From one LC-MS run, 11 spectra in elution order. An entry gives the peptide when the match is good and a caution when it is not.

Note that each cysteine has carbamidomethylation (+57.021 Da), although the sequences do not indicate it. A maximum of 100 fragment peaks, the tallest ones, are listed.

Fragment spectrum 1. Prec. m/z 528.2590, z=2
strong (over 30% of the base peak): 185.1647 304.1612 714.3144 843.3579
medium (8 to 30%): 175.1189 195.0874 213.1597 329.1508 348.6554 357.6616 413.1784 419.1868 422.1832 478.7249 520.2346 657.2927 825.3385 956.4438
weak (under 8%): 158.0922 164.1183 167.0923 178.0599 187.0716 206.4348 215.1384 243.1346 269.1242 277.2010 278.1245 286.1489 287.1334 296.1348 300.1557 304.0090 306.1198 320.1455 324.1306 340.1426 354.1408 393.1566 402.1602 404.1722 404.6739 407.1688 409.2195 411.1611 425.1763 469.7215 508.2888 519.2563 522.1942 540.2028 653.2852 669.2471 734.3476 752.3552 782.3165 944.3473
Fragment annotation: 158.09 -> y(1)-NH3 | 175.12 -> y(1) | 304.16 -> b(3) | 409.22 -> y(3) | 419.19 -> b(4) | 469.72 -> y(8)-H2O(2+) | 478.72 -> y(8)(2+) | 519.26 -> prec-H2O(2+) | 734.35 -> b(7) | 752.36 -> y(6) | 956.44 -> y(8)
Peptide matches:
  VFGDLDSFR (90%)

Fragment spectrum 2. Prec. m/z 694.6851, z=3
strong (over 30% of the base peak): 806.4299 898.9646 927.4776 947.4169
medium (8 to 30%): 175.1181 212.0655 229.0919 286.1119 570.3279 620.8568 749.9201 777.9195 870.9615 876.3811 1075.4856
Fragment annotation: 175.12 -> y(1) | 212.07 -> b(2)-NH3 | 229.09 -> b(2) | 286.11 -> b(3) | 570.33 -> y(11)(2+) | 620.86 -> y(12)(2+) | 777.92 -> y(15)(2+) | 806.43 -> y(16)(2+) | 898.96 -> y(18)(2+) | 927.48 -> y(19)(2+)
Peptide matches:
  NNGGQGGEQTGGGRPSNILIR (90%)

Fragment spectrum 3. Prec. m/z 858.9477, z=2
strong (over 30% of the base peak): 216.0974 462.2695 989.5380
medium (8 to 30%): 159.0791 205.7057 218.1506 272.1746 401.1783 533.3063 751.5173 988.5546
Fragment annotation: 216.10 -> b(2) | 218.15 -> y(2) | 401.18 -> b(4) | 462.27 -> y(4) | 533.31 -> y(5) | 988.55 -> y(10)
Peptide matches:
  SQNASQLDGAVLAPFAK (90%)

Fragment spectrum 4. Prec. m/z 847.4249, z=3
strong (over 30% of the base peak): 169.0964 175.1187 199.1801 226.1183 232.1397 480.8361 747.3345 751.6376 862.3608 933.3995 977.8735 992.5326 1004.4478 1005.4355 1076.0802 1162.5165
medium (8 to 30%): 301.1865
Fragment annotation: 175.12 -> y(1) | 199.18 -> a(2) | 226.12 -> internal PGA | 232.14 -> y(2) | 747.33 -> y(6) | 862.36 -> y(7) | 933.40 -> y(8) | 1004.45 -> y(9) | 1162.52 -> y(11)
Peptide matches:
  LLDEQELKPGALASAAADWEAEGR (90%)

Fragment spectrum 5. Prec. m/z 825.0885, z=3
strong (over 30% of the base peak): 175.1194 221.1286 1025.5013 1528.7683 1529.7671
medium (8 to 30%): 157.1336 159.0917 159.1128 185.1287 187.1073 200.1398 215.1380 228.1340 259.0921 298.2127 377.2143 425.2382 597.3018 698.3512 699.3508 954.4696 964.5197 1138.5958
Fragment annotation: 157.13 -> a(2) | 159.09 -> Imm-W | 175.12 -> y(1) | 185.13 -> b(2) | 377.21 -> y(3) | 597.30 -> y(5) | 698.35 -> y(6) | 954.47 -> y(8) | 1025.50 -> y(9) | 1138.60 -> y(10)
Peptide matches:
  ALAHGQWVTLEELAQQTGYTTR (90%)

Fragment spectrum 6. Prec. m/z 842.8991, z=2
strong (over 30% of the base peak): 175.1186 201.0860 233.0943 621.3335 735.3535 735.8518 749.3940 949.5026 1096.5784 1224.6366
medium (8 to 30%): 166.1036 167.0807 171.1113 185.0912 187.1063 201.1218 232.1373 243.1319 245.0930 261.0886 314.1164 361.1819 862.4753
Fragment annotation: 175.12 -> y(1) | 201.09 -> internal AE | 201.12 -> internal SL | 232.14 -> y(2) | 233.09 -> a(2) | 243.13 -> internal LE | 261.09 -> b(2) | 314.12 -> b(3)-H2O | 361.18 -> y(3) | 621.33 -> y(5) | 749.39 -> y(6) | 862.48 -> y(7) | 949.50 -> y(8) | 1096.58 -> y(9) | 1224.64 -> y(10)
Peptide matches:
  EMAEQFSLQFLEGR (99%)

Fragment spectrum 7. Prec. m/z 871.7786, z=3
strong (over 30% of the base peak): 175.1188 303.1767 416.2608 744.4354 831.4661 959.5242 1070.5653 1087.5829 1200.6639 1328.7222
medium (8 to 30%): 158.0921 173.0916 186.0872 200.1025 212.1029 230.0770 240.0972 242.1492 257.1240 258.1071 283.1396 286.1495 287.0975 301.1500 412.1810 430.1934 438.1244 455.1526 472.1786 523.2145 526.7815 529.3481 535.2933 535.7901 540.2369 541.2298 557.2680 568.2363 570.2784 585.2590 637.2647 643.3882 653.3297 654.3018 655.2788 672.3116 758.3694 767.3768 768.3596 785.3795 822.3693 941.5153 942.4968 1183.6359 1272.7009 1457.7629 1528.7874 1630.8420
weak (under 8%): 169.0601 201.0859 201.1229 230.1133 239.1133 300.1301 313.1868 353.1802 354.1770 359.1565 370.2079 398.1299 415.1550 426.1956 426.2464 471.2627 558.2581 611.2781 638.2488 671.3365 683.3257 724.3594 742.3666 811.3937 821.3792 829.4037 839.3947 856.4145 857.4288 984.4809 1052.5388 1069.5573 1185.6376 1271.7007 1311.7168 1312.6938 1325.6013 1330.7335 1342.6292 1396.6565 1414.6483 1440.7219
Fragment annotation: 158.09 -> a(2) | 169.06 -> b(2)-NH3 | 173.09 -> internal TA | 175.12 -> y(1) | 186.09 -> b(2) | 200.10 -> internal AQ | 201.09 -> internal AE | 201.12 -> internal IS | 212.10 -> internal QT-H2O | 230.08 -> internal ND | 230.11 -> internal QT | 240.10 -> internal AEG-H2O | 242.15 -> internal LQ | 257.12 -> internal QQ | 258.11 -> internal AEG | 283.14 -> internal AQT-H2O | 286.15 -> y(2)-NH3 | 287.10 -> internal NDG | 300.13 -> b(3) | 301.15 -> internal AQT | 303.18 -> y(2) | 313.19 -> internal LAQ | 359.16 -> internal TAEG | 370.21 -> internal LQQ | 398.13 -> b(4)-NH3 | 415.16 -> b(4) | 416.26 -> y(3) | 430.19 -> internal QTAE | 455.15 -> b(5)-NH3 | 471.26 -> y(8)-H2O(2+) | 472.18 -> b(5) | 529.35 -> y(4) | 535.29 -> y(9)-H2O(2+) | 535.79 -> y(9)-H2O(2+) 13C | 557.27 -> a(6) | 568.24 -> b(6)-NH3 | 585.26 -> b(6) | 643.39 -> y(5) | 744.44 -> y(6) | 768.36 -> b(8)-NH3 | 785.38 -> b(8) | 831.47 -> y(7) | 839.39 -> b(9)-NH3 | 856.41 -> b(9) | 941.52 -> y(8)-H2O | 942.50 -> y(8)-NH3 | 959.52 -> y(8) | 984.48 -> b(10) | 1070.57 -> y(9)-NH3 | 1087.58 -> y(9) | 1183.64 -> y(10)-NH3 | 1200.66 -> y(10) | 1271.70 -> y(11) | 1272.70 -> y(11) 13C | 1325.60 -> b(14)-NH3 | 1328.72 -> y(12) | 1342.63 -> b(14) | 1457.76 -> y(13)
Peptide matches:
  NANDGISLAQTAEGALQQSTNILQR (99%)

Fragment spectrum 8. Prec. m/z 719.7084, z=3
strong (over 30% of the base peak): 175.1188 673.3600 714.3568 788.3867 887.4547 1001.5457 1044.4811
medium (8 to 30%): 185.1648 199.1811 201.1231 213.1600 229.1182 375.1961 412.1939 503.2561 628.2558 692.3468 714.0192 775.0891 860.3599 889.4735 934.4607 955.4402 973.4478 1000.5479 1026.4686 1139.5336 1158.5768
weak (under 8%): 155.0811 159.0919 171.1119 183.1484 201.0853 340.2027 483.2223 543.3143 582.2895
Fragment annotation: 171.11 -> internal GL | 175.12 -> y(1) | 185.16 -> internal LV-CO | 201.09 -> internal AE | 201.12 -> internal DL-CO | 213.16 -> internal LV | 229.12 -> internal DL | 375.20 -> y(3) | 503.26 -> y(4) | 628.26 -> b(7)-H2O | 673.36 -> y(6) | 788.39 -> y(7) | 860.36 -> b(9) | 887.45 -> y(8) | 955.44 -> b(10)-H2O | 973.45 -> b(10) | 1000.55 -> y(9) | 1026.47 -> b(11)-H2O | 1044.48 -> b(11)
Peptide matches:
  VGTTGDDVDLALLVDGLQAER (99%)

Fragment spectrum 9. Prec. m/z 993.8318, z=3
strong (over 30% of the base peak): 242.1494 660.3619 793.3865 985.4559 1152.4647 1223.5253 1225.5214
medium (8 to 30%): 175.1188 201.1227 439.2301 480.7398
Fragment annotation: 175.12 -> y(1) | 201.12 -> internal SL | 242.15 -> b(2) | 439.23 -> y(3) | 793.39 -> y(7) | 1152.46 -> y(10) | 1223.53 -> y(11)
Peptide matches:
  IQLAQSLASGAAFVTQAVAEDDGPEAYTR (60%)

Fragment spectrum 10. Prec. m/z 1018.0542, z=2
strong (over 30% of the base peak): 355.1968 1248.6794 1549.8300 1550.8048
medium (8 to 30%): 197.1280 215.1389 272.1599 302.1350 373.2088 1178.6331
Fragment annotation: 197.13 -> internal IT-H2O | 215.14 -> internal IT | 272.16 -> b(3) | 302.14 -> internal TEA | 355.20 -> b(4)-H2O | 373.21 -> b(4) | 1248.68 -> y(11) | 1549.83 -> y(14)
Peptide matches:
  SAITITEAAQAYLAELLEK (60%)

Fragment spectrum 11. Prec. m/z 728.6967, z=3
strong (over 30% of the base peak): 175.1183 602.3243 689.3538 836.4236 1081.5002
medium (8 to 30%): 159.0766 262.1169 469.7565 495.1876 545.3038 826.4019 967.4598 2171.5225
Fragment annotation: 159.08 -> internal GT | 175.12 -> y(1) | 262.12 -> internal FN | 545.30 -> y(5) | 602.32 -> y(6) | 689.35 -> y(7) | 836.42 -> y(8) | 967.46 -> y(9) | 1081.50 -> y(10)
Peptide matches:
  QNEGTILSLFNMFSGGALER (90%)

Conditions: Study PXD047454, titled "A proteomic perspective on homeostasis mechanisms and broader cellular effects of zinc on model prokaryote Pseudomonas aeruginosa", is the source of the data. The sample originates from Pseudomonas aeruginosa PAO1. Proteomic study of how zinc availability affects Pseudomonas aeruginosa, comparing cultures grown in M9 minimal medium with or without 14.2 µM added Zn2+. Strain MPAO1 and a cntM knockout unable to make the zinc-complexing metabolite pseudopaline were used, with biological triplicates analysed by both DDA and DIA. Experimental condition: material: cells; medium: M9 minimal medium; time: 16 h (mid-log phase). Digestion was done with trypsin. Spectra from Q Exactive.